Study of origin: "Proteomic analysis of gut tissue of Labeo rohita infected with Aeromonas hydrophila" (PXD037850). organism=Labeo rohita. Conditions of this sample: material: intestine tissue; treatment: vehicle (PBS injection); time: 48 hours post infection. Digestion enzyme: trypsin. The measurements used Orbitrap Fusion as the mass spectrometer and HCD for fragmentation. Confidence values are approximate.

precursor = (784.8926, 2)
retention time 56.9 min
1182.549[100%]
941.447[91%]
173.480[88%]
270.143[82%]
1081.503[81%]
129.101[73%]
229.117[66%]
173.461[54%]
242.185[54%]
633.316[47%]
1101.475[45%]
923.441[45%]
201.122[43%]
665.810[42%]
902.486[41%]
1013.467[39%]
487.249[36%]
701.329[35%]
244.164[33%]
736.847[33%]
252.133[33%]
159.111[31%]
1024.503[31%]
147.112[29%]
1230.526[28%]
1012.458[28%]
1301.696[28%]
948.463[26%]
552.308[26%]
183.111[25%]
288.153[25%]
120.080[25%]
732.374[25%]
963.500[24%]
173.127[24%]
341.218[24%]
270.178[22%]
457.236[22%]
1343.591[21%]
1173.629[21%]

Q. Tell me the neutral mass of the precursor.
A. Mass (neutral) 1567.771 Da, computed as (m/z − 1.00728) × 2.

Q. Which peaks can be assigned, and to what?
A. y1 +K 147.112, y8 923.441, y10 +GT 1081.503, y11 +T 1182.549, b2 +LS 201.122, b3 +S 288.153, y1-H2O 129.101, b2-H2O 183.111, b3-H2O 270.143, a2 173.127, imm F 120.080

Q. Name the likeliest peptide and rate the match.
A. LSSVTGTSEELGNFK
Chance of being right: 0.99

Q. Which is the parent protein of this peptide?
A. Mannosyl-oligosaccharide glucosidase (H4Q32_004956, A0ABQ8MZL0), residues 261 to 275; number of other genes with the same peptide: 1.

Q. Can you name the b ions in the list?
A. b2 and b3.